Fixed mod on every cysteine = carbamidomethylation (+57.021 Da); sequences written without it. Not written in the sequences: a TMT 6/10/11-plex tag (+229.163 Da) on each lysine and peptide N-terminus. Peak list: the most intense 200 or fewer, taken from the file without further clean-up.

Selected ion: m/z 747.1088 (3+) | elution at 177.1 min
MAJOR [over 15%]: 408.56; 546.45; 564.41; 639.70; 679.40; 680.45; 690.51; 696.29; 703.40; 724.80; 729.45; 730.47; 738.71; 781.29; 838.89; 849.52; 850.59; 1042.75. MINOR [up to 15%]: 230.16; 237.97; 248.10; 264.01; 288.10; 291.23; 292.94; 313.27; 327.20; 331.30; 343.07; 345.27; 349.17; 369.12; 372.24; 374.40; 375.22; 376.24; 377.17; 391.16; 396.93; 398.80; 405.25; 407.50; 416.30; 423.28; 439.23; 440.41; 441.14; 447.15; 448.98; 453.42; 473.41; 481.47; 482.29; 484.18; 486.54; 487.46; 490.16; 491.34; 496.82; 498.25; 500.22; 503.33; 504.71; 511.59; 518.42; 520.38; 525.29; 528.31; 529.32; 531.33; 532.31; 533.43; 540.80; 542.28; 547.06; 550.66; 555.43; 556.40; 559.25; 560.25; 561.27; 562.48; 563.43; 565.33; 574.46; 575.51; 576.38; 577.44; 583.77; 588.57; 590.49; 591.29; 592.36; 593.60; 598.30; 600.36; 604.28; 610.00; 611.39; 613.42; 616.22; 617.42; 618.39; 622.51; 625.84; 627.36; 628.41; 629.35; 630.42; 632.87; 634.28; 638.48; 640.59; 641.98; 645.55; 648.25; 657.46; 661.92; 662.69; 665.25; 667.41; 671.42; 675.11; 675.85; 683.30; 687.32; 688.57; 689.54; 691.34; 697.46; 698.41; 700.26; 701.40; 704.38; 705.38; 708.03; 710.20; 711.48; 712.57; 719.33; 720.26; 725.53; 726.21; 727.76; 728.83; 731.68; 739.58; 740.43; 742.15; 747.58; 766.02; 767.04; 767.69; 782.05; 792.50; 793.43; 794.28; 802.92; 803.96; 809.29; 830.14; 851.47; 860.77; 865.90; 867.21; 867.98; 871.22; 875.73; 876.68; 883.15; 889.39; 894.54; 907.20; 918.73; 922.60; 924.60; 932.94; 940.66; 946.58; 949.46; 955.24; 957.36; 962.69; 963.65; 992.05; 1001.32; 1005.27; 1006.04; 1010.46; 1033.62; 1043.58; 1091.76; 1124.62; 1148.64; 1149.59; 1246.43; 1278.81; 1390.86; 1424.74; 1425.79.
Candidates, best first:
- IKDYLWLGLDGMK | high, 99%
Mods: only the fixed ones
Chemical formula: C97[13C]12H174N19[15N]3O25S
Bond coverage: 10 of 12
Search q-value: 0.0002
Interpreted peaks: 376.24 = y1 | 377.17 = y1 isotope | 408.56 = b3++ | 490.16 = b4++ | 546.45 = b5++ or y3-H2O | 564.41 = y3 | 565.33 = y3 isotope | 639.70 = b6++ | 679.40 = y4 | 696.29 = b7++ | 724.80 = b8++ | 781.29 = b9++ | 792.50 = y5 | 793.43 = y5 isotope | 838.89 = b10++ | 849.52 = y6 | 850.59 = y6 isotope | 867.21 = b11++ | 932.94 = b12++ | 962.69 = y7 | 1091.76 = b5 | 1148.64 = y8 | 1390.86 = b7

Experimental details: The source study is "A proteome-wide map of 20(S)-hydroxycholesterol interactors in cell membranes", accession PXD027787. Source organism: Mus musculus. Sample details: strain: NIH3T3; material: cell lysate; extract: biotinylated 20(S)-hydroxycholesterol probe pulldown; method: TMT6plex labelling, real-time search. Proteolysis: trypsin. These are CID spectra. Fragment tolerance: 0.5 m/z.